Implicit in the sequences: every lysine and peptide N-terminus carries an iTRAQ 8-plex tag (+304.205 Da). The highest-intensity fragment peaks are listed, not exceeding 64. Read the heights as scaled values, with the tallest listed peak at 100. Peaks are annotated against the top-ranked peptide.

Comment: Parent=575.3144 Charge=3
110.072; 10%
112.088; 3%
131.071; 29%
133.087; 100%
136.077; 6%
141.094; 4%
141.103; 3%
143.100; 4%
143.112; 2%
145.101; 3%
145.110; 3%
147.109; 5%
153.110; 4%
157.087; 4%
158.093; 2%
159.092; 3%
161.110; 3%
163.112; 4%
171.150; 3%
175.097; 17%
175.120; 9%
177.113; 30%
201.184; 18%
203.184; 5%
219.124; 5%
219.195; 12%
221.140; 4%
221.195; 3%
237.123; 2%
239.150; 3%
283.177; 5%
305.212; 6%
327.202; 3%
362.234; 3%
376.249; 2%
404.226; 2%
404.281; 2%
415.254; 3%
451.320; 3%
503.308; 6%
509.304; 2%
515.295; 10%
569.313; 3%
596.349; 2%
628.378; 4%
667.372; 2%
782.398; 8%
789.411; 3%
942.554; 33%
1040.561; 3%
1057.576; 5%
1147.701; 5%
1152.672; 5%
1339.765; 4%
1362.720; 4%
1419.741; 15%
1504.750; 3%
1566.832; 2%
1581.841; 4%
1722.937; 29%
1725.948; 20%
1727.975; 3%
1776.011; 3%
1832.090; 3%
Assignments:
942.554 → y9
515.295 → y5
175.120 → y1
782.398 → b5
305.212 → cleaved tag
1057.576 → y10
628.378 → y6
1362.720 → y13
362.234 → b1
569.313 → precursor-H2O 3+
1040.561 → y10-NH3
112.088 → R-NH3 immonium
158.093 → y1-NH3
509.304 → b2
667.372 → b4
Putative IDs:
  GFSAN(deam)SARLPGVSR	very strong
Precursor mass error: -6.2 ppm | Share of listed intensity explained: 19%

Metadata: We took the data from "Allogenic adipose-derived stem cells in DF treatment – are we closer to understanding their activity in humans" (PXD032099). Sample origin: Homo sapiens. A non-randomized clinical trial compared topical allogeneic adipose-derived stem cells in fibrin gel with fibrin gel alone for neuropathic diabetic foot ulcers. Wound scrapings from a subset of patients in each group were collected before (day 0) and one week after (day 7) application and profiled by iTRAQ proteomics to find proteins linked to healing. Recorded for this sample: material: wound scraping; clinical group: neuropathic diabetic foot ulcer. The digestion used trypsin. The data come from Q Exactive. Fragments with a clear isotope pattern were recalculated as singly charged ions.